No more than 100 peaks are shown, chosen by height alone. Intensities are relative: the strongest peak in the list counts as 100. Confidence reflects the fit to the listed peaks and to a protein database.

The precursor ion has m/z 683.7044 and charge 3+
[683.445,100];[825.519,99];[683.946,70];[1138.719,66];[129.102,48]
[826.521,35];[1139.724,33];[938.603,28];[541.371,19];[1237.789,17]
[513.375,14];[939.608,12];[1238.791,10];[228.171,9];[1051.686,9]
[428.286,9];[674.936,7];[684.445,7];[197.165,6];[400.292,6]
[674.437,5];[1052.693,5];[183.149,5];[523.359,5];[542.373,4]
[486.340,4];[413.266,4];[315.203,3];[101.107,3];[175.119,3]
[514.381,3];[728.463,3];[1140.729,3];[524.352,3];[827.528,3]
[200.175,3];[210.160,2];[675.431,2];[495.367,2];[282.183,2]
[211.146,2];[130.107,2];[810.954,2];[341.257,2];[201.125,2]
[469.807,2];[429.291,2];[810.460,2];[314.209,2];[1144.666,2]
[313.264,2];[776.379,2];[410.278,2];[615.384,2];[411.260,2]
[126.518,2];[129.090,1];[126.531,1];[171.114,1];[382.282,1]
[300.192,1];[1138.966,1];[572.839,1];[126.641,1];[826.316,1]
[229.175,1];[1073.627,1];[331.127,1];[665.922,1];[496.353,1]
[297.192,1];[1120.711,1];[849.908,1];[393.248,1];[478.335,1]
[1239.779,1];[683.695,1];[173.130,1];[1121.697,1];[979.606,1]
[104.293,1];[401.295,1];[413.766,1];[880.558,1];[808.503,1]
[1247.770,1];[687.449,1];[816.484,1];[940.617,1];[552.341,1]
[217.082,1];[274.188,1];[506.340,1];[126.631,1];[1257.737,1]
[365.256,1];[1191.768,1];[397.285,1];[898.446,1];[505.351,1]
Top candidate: TDNVTNFLASGIEIKGTIR
Conf.: 90%
Molecular formula: C89H149N25O30; Theoretical neutral mass: 2048.0902 Da; Error: +0.6 ppm; Explained intensity: 2%; Cleavages seen: 9 of 18; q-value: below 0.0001; Protein: Polymer-forming cytoskeletal protein (Amuc_1317, B2URQ6); Organism: Akkermansia muciniphila; Stretches of unproven order: T1-D2, T5-F7, S10-I12, I14-I18
Annotation: imm(K) = 101.107, y1 = 175.119, b2 = 217.082, b3 = 331.127, y11 2+ = 572.839, y6 = 687.449, y15 2+ = 810.460, y15 2+ isotope = 810.954, y7 = 816.484, y10 = 1073.627, y11 = 1144.666, y12 = 1257.737
Apparently also in the isolation window: KVSILPLEVIVR/2 at m/z 683.45, with b2 = 228.171, y2 = 274.188, b3 = 315.203, b4 = 428.286, y4 = 486.340, b5 = 541.371, y5 = 615.384, y6 = 728.463, y7 = 825.519, y8 = 938.603, y9 = 1051.686, y10 = 1138.719, b11 = 1191.768, y11 = 1237.789

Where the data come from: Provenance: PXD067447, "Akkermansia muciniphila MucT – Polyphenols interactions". Sample source (organism): Akkermansia muciniphila ATCC BAA-835. Sample details: strain: MucT (ATCC BAA-835); material: cells; medium: basal medium; treatment: vehicle control; time: 21 h. The digestion used trypsin. Measured on Orbitrap Exploris 480 (HCD).